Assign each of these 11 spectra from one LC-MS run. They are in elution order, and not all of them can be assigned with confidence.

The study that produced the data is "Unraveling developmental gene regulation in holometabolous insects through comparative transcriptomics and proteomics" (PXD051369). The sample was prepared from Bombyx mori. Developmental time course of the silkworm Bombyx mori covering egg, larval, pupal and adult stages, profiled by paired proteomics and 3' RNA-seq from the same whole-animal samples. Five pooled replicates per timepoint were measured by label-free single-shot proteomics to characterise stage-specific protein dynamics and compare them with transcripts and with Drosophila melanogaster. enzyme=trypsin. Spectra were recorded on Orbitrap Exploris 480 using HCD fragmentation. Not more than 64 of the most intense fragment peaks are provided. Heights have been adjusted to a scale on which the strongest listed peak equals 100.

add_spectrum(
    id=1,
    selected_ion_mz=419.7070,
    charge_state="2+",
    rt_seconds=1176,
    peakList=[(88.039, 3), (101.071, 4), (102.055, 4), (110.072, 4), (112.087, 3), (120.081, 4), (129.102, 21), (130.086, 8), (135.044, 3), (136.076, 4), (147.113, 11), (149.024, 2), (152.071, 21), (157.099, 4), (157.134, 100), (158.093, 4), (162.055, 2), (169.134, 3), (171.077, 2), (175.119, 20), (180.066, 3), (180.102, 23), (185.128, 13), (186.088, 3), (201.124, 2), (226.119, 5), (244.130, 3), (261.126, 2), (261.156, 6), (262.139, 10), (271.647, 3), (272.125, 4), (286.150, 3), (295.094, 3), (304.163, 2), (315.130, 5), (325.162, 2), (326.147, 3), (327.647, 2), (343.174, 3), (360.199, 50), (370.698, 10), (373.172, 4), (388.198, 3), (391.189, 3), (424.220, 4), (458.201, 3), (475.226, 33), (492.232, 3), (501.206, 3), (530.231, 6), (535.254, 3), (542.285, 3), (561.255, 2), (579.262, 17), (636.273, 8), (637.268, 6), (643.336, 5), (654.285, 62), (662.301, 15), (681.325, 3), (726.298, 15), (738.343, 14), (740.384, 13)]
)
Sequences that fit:
- VGEQYNK with an M+1 precursor (confidence 0.85)
Intensity explained: 15%
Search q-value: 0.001
Protein: Presequence protease, mitochondrial (A0A8R2AIX7)
Residues: 928-934
Observed mass: 837.399 Da (M+1 peak)
Peak labels: 147.113 [y1], 261.156 [y2], 424.220 [y3], 681.325 [y5], 738.343 [y6], 157.099 [b2], 130.086 [y1-NH3], 244.130 [y2-NH3], 535.254 [y4-NH3], 129.102 [a2], 101.071 [Imm-Q], 102.055 [Imm-E], 136.076 [Imm-Y]

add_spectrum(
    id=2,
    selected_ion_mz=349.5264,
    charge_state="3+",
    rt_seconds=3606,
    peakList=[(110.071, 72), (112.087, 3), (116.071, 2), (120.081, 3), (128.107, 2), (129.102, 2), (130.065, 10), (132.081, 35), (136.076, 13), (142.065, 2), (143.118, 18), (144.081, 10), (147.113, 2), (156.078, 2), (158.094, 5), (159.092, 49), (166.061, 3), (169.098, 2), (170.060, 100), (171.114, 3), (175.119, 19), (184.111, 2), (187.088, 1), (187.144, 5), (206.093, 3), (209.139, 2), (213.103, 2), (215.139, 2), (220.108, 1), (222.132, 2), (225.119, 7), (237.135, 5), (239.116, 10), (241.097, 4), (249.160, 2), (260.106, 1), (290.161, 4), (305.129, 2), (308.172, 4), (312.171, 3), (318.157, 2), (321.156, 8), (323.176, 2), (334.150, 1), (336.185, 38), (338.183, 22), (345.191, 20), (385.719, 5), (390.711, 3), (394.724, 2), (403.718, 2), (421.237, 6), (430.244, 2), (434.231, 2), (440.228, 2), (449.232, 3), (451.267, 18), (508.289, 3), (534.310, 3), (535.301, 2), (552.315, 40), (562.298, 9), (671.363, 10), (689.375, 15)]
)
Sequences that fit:
- WAVHTLYR with an M+1 precursor (confidence 0.99)
Intensity explained: 62%
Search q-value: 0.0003
Observed mass: 1045.557 Da (M+1 peak)
Peak labels: 175.119 [y1], 338.183 [y2], 451.267 [y3], 552.315 [y4], 689.375 [y5], 345.191 [y5++], 394.724 [y6++], 430.244 [y7++], 158.094 [y1-NH3], 321.156 [y2-NH3], 534.310 [y4-H2O], 671.363 [y5-H2O], 336.185 [y5-H2O++], 385.719 [y6-H2O++], 421.237 [y7-H2O++], 143.118 [internal-AV-CO], 171.114 [internal-AV], 187.144 [internal-TL-CO], 209.139 [internal-VH-CO], 215.139 [internal-TL], 237.135 [internal-VH], 239.116 [internal-HT], 308.172 [internal-AVH], 110.071 [Imm-H], 112.087 [Imm-R-NH3], 136.076 [Imm-Y], 159.092 [Imm-W]

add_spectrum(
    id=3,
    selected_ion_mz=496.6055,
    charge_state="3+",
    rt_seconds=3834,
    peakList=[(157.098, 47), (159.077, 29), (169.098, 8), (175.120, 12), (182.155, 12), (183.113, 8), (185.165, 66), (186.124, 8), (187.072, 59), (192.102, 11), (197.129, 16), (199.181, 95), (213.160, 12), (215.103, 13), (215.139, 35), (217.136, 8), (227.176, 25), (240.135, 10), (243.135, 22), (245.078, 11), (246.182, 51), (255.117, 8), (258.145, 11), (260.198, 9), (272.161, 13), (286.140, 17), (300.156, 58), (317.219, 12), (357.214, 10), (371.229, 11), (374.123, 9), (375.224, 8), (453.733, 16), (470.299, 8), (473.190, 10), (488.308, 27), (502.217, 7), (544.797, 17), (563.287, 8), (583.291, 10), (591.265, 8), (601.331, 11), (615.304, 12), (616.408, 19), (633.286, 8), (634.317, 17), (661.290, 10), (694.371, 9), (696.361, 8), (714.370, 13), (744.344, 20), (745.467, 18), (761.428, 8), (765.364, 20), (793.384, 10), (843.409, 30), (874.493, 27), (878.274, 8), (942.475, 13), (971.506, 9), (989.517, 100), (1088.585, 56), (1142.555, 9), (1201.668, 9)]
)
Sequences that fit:
- VGEIVDEEKLEVK with an M+1 precursor (confidence 0.99)
Intensity explained: 41%
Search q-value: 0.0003
Protein: Cytochrome b5 (100134922, Q1HQ61)
Residues: 75-87
Observed mass: 1486.795 Da (M+1 peak)
Peak labels: 246.182 [y2], 375.224 [y3], 488.308 [y4], 616.408 [y5], 874.493 [y7], 989.517 [y8], 1088.585 [y9], 544.797 [y9++], 1201.668 [y10], 694.371 [y12++], 157.098 [b2], 286.140 [b3], 357.214 [y3-H2O], 470.299 [y4-H2O], 971.506 [y8-H2O], 258.145 [a3], 300.156 [internal-GEI], 371.229 [internal-EKL], 374.123 [internal-DEE], 473.190 [internal-VDEE], 502.217 [internal-DEEK]

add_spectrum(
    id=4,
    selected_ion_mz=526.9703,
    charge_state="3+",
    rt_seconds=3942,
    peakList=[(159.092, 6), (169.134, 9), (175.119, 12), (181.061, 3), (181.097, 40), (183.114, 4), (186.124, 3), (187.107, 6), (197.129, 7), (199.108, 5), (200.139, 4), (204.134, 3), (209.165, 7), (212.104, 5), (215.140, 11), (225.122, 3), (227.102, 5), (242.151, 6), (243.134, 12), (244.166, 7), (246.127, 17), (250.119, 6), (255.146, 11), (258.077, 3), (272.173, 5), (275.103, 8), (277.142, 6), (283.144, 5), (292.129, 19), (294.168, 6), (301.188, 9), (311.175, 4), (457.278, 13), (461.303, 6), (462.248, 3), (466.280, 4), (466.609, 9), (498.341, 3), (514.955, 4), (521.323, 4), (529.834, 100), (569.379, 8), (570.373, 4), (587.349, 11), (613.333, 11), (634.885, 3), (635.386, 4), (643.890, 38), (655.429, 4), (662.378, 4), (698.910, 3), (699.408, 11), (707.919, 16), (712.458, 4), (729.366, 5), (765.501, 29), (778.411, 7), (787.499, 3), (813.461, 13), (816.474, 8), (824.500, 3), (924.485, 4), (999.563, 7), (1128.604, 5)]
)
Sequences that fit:
- YQLDHRPVAILPR with an M+1 precursor (confidence 0.99)
Intensity explained: 53%
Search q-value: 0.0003
Observed mass: 1577.889 Da (M+1 peak)
Peak labels: 175.119 [y1], 272.173 [y2], 498.341 [y4], 569.379 [y5], 765.501 [y7], 461.303 [y8++], 529.834 [y9++], 587.349 [y10++], 643.890 [y11++], 707.919 [y12++], 292.129 [b2], 255.146 [y2-NH3], 521.323 [y9-NH3++], 634.885 [y11-H2O++], 698.910 [y12-H2O++], 699.408 [y12-NH3++], 275.103 [b2-NH3], 169.134 [internal-PV-CO], 197.129 [internal-PV], 242.151 [internal-QL], 294.168 [internal-HR], 635.386 [y11-H2O++ isotope]

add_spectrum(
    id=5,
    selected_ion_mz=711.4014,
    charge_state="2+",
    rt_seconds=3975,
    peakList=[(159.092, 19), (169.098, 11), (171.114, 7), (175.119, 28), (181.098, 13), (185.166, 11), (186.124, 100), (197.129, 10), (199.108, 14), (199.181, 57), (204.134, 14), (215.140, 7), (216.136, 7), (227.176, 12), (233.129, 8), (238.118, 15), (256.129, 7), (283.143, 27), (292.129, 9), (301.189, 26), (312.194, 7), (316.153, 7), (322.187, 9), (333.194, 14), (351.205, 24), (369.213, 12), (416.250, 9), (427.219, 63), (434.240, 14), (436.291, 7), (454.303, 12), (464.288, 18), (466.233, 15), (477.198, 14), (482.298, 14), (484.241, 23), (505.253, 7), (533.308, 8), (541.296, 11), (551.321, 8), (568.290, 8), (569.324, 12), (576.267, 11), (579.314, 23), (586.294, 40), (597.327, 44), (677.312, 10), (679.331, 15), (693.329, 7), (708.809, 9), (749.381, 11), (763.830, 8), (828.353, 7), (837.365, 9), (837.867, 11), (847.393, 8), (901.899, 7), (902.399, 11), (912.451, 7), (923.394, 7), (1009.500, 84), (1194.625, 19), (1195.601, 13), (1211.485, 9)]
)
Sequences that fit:
- LIGKPYSEVTWK with an M+1 precursor (confidence 0.99)
Intensity explained: 27%
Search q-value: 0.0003
Observed mass: 1420.788 Da (M+1 peak)
Peak labels: 333.194 [y2], 434.240 [y3], 533.308 [y4], 749.381 [y6], 912.451 [y7], 1009.500 [y8], 505.253 [y8++], 1194.625 [y10], 227.176 [b2], 199.181 [a2], 316.153 [internal-SEV], 477.198 [internal-PYSE], 576.267 [internal-PYSEV], 677.312 [internal-PYSEVT], 159.092 [Imm-W]

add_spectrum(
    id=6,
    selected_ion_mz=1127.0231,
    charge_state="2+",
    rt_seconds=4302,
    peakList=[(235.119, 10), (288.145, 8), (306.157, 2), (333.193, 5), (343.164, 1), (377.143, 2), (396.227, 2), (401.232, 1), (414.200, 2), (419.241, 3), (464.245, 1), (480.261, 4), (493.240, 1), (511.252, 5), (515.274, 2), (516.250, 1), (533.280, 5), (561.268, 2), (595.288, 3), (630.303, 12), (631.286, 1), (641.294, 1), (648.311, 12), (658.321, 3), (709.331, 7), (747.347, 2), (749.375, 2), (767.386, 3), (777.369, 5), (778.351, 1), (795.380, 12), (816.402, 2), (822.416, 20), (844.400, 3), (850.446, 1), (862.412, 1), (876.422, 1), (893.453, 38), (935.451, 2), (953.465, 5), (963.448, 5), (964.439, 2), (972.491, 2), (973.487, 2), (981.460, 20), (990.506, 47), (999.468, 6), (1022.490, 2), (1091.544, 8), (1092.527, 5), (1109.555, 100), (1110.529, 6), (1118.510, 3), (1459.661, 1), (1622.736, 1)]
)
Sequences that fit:
- QQVQFYENH(+57.02)GDIC(+57.02)ITTSR (confidence 0.30)
Observed mass: 2252.032 Da
Peak labels: 464.245 [y4], 850.446 [y7], 1022.490 [y9], 1459.661 [y12], 1622.736 [y13], 777.369 [b6-NH3], 1118.510 [precursor-NH3++]

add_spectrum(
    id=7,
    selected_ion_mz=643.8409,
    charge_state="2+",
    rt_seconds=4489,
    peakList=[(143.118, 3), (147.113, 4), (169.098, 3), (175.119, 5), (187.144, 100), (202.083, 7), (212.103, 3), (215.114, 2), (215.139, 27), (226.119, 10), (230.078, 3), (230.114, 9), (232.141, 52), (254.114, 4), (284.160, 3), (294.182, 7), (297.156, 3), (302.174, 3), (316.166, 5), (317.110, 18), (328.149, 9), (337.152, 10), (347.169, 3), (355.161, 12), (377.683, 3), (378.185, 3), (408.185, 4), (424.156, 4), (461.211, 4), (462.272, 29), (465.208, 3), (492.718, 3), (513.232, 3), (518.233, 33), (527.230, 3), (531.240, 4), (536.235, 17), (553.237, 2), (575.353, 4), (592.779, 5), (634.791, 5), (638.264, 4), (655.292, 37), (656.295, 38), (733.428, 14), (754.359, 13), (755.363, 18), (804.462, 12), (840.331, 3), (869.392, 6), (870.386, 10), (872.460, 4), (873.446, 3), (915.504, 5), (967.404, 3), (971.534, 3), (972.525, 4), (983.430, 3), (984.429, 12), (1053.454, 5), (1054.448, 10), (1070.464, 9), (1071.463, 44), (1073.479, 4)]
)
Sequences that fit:
- D(-18.01)GVTQAGTLPAFK (confidence 0.70)
- DGVT(-18.01)QAGTLPAFK (confidence 0.15)
Too few site-determining ions to place the modification firmly.
Observed mass: 1285.667 Da
Peak labels under the best match: 147.113 [y1], 294.182 [y2], 462.272 [y4], 575.353 [y5], 733.428 [y7], 804.462 [y8], 254.114 [b3], 355.161 [b4], 337.152 [b4-H2O], 465.208 [b5-H2O], 226.119 [a3]

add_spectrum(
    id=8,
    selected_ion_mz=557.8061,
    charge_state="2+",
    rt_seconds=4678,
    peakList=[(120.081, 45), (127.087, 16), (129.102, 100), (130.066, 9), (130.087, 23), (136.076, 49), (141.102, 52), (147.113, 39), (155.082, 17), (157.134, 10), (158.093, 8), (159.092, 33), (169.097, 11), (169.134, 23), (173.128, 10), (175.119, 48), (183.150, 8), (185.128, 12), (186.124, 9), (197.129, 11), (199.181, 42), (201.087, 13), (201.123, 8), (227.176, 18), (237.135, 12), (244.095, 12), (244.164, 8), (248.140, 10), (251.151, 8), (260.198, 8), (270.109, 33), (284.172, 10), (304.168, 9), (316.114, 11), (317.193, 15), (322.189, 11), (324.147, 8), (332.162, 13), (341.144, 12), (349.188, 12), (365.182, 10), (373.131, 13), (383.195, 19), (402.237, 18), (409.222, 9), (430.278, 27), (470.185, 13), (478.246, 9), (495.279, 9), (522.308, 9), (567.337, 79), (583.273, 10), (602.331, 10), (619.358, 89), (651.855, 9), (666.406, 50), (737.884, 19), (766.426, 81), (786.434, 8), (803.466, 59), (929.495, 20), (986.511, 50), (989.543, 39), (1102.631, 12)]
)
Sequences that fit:
- K(+57.02)YFPLSFR (confidence 0.55)
- (+57.02)-KYFPLSFR (confidence 0.30)
Too few site-determining ions to place the modification firmly.
Observed mass: 1113.598 Da
Peak labels under the best match: 175.119 [y1], 322.189 [y2], 409.222 [y3], 522.308 [y4], 619.358 [y5], 766.426 [y6], 929.495 [y7], 349.188 [b2], 158.093 [y1-NH3], 602.331 [y5-NH3], 332.162 [b2-NH3], 478.246 [b3-H2O], 120.081 [Imm-F], 136.076 [Imm-Y]

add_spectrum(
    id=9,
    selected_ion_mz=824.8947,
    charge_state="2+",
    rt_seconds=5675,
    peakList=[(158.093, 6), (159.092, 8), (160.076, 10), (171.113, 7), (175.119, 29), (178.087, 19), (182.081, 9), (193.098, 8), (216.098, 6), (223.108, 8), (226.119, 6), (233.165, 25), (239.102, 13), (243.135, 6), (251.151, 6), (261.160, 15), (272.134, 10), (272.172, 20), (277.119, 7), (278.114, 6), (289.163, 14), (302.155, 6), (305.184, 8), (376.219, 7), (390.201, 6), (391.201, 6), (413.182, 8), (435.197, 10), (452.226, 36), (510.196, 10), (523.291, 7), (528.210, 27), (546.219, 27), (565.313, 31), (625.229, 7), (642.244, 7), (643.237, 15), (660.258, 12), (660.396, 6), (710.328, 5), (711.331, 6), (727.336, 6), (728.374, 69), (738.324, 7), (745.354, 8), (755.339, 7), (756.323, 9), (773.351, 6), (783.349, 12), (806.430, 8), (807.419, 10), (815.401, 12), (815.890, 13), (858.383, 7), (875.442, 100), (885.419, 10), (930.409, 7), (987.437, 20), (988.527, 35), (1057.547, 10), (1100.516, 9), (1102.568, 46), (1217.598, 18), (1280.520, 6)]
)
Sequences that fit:
- FLEASIGFGGSC(+57.02)FQK with an M+1 precursor (confidence 0.85)
Intensity explained: 12%
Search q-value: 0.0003
Protein: UDP-glucose 6-dehydrogenase (101740272, A0A8R2AJW8)
Residues: 264-278
Observed mass: 1647.775 Da (M+1 peak)
Peak labels: 783.349 [y7], 930.409 [y8], 987.437 [y9], 1100.516 [y10], 261.160 [b2], 390.201 [b3], 233.165 [a2], 815.890 [precursor-NH3++]

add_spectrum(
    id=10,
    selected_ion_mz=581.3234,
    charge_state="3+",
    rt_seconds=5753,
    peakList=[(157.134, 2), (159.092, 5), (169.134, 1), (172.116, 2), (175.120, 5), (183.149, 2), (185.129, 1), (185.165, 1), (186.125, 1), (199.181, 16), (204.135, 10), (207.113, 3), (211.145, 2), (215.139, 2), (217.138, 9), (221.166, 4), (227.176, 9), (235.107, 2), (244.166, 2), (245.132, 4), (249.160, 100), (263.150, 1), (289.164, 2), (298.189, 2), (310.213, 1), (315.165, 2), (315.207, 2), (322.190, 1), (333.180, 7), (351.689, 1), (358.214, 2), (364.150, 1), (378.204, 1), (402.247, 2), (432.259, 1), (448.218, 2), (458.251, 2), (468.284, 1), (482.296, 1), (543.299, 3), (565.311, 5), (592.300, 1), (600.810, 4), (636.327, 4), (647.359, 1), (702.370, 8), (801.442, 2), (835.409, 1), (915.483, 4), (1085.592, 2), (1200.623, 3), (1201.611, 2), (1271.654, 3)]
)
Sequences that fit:
- LIMLAN(+0.98)GLNVHYINR (confidence 0.90)
Intensity explained: 30%
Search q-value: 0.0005
Observed mass: 1740.948 Da
Peak labels: 175.120 [y1], 289.164 [y2], 402.247 [y3], 565.311 [y4], 702.370 [y5], 351.689 [y5++], 801.442 [y6], 915.483 [y7], 458.251 [y7++], 1085.592 [y9], 543.299 [y9++], 1200.623 [y10], 600.810 [y10++], 1271.654 [y11], 636.327 [y11++], 227.176 [b2], 358.214 [b3], 592.300 [y10-NH3++], 199.181 [a2]

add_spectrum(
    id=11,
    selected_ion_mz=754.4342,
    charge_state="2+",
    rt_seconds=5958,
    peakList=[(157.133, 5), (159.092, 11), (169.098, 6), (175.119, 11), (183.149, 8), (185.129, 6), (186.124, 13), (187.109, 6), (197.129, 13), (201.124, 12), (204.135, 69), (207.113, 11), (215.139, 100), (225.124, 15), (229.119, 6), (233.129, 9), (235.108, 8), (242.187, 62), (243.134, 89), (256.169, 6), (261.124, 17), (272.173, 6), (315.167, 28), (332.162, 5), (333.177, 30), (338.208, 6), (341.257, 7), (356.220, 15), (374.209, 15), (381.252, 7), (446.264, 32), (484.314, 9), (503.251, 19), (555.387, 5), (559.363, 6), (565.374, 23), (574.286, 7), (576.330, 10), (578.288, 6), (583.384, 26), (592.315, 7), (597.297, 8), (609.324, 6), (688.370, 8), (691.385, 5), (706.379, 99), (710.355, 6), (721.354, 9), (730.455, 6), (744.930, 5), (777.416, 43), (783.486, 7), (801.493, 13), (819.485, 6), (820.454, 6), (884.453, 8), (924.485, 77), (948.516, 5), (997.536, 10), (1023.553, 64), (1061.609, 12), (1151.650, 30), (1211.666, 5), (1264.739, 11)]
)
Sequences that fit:
- EILKVFAPYLEGK with an M+1 precursor (confidence 0.99)
Intensity explained: 83%
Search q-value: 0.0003
Observed mass: 1506.854 Da (M+1 peak)
Peak labels: 204.135 [y2], 333.177 [y3], 446.264 [y4], 609.324 [y5], 706.379 [y6], 777.416 [y7], 924.485 [y8], 1023.553 [y9], 1151.650 [y10], 576.330 [y10++], 1264.739 [y11], 243.134 [b2], 356.220 [b3], 484.314 [b4], 583.384 [b5], 730.455 [b6], 801.493 [b7], 1061.609 [b9], 186.124 [y2-H2O], 187.109 [y2-NH3], 315.167 [y3-H2O], 688.370 [y6-H2O], 225.124 [b2-H2O], 338.208 [b3-H2O], 565.374 [b5-H2O], 783.486 [b7-H2O], 215.139 [a2], 555.387 [a5], 744.930 [precursor-H2O++], 169.098 [internal-AP], 233.129 [internal-PY-CO], 242.187 [internal-LK], 261.124 [internal-PY], 332.162 [internal-APY], 341.257 [internal-LKV], 374.209 [internal-PYL], 503.251 [internal-PYLE]